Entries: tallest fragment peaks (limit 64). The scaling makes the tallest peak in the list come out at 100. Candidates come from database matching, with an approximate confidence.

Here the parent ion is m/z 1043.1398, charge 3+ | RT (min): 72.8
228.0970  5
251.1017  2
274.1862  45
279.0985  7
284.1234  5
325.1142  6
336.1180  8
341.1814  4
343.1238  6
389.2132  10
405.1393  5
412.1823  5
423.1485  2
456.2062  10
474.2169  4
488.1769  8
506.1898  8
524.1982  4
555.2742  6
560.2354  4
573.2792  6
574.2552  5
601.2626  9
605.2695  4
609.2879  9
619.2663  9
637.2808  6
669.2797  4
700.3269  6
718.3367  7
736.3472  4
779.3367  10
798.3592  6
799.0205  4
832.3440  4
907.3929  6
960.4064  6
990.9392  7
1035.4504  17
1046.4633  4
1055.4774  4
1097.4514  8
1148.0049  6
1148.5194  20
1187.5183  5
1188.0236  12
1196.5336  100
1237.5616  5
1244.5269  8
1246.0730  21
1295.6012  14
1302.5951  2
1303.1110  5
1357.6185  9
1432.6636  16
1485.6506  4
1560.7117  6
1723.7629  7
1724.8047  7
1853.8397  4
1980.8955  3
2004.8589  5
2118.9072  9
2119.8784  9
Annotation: {"y2 +VR": 274.1862, "y3 +D": 389.2132, "y6 +C[+71.0371]TD": 779.3367, "y7 +Q": 907.3929, "y8 +Q": 1035.4504, "y9 +I": 1148.5194, "y10 +F": 1295.6012, "y11 +H": 1432.6636, "y12 +Q": 1560.7117, "y13 +Y": 1723.7629, "y16 +GAE": 1980.8955, "y16(2+)": 990.9392, "y19(2+) +GEQ": 1148.0049, "y20(2+) +P": 1196.5336, "y21(2+) +V": 1246.0730, "y22(2+) +I": 1302.5951, "b2 +YD": 279.0985, "b3 +G": 336.1180, "b4 +S": 423.1485, "b5 +T": 524.1982, "b6 +I": 637.2808, "b7 +V": 736.3472, "y17-NH3(2+)": 1046.4633, "y20-NH3(2+)": 1188.0236, "y21-NH3(2+)": 1237.5616, "b4-H2O": 405.1393, "b5-H2O": 506.1898, "b6-H2O": 619.2663, "b7-H2O": 718.3367, "b12-NH3": 1187.5183, "a2": 251.1017, "a6": 609.2879, "PGE internal": 284.1234, "PGEQ internal": 412.1823}
Plausible peptides:
- YDGSTIVPGEQGAEYQHFIQQC[+71.0371]TDDVR [firm, 99%]
Formula: C134H199N37O48S | Precursor mass error: -0.4 ppm | Share of listed intensity explained: 69% | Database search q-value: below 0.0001 | Source protein: Coactosin-like protein (COTL1, Q14019) | Protein positions: 31-57 | Species: Homo sapiens | Residues whose order the peaks leave open: Y1-D2, G9-Q11, G12-E14, C22-D24, V26-R27

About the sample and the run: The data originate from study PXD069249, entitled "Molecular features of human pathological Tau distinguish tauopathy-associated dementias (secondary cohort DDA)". Sample species: Homo sapiens. Sample details: material: brain tissue, Brodmann area 39; extract: sarkosyl-insoluble fraction; clinical group: Pick's disease. Digestion: trypsin. Which instrument and fragmentation? Q Exactive HF and HCD.